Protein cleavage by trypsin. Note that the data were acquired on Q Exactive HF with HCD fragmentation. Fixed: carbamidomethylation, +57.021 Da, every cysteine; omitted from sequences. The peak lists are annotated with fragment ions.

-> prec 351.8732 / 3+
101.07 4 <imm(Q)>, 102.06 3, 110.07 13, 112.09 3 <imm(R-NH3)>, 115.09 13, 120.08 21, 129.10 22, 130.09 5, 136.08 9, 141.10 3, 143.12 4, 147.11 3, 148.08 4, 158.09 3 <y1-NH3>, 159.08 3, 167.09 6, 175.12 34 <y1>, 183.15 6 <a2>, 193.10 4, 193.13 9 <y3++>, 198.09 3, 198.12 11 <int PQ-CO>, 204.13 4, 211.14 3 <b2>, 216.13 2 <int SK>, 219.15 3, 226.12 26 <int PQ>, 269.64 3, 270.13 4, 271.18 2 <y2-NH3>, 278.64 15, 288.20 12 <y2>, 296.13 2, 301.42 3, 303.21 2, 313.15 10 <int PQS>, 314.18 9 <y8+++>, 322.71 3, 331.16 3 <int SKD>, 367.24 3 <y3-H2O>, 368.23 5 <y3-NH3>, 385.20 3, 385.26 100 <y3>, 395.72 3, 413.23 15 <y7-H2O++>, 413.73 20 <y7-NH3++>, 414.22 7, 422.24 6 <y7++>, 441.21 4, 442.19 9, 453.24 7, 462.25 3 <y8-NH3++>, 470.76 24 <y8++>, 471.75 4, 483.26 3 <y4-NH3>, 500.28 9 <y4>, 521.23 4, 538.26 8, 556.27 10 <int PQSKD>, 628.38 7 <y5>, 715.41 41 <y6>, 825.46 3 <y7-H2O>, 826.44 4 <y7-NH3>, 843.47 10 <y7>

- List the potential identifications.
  {"LPQSKDPLR": "high, 99%"}